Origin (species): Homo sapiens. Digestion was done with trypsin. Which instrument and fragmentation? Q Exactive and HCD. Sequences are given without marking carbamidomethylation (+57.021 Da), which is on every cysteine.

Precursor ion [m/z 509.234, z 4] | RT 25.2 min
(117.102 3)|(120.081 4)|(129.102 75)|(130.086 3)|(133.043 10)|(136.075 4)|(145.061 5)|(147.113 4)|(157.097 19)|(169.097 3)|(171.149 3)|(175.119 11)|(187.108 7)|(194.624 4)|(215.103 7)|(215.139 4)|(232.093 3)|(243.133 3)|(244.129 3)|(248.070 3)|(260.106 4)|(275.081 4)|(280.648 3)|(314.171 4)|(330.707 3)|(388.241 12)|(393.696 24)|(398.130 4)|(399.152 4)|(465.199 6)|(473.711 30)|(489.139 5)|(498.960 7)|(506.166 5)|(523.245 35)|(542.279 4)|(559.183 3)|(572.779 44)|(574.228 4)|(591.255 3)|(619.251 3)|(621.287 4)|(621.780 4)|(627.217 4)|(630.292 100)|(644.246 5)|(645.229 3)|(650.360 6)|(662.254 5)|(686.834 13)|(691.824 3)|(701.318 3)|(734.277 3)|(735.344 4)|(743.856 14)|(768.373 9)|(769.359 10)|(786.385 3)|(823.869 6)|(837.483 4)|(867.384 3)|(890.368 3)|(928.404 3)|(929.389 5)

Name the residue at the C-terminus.
Arginine (R)

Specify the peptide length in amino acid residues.
It has 19 residues.

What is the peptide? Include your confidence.
GVSGSCNIDVVCPEGDGRR (very strong, 99%)

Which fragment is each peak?
a2 = 129.102, y3+++ = 130.086, imm. C(cam) = 133.043, SG internal = 145.061, b2 = 157.097, VS-H2O internal = 169.097, y1 = 175.119, VS internal = 187.108, y3++ = 194.624, DV internal = 215.103, SGS internal = 232.093, y4-H2O++ = 243.133, b3 = 244.129, SC internal = 248.070, VC internal = 260.106, CN internal = 275.081, y5++ = 280.648, DVV internal = 314.171, y3 = 388.241, y7++ = 393.696, PEGD internal = 399.152, y8-NH3++ = 465.199, y8++ = 473.711, y9++ = 523.245, y5-H2O = 542.279, y10++ = 572.779, y11-H2O++ = 621.287, y11-NH3++ = 621.780, y11++ = 630.292, b7-H2O = 644.246, b7-NH3 = 645.229, b7 = 662.254, y12++ = 686.834, y13-NH3++ = 735.344, y13++ = 743.856, y7-H2O = 768.373, y7-NH3 = 769.359, y7 = 786.385, y14++ = 823.869, y15++ = 867.384, b9 = 890.368, y8-H2O = 928.404, y8-NH3 = 929.389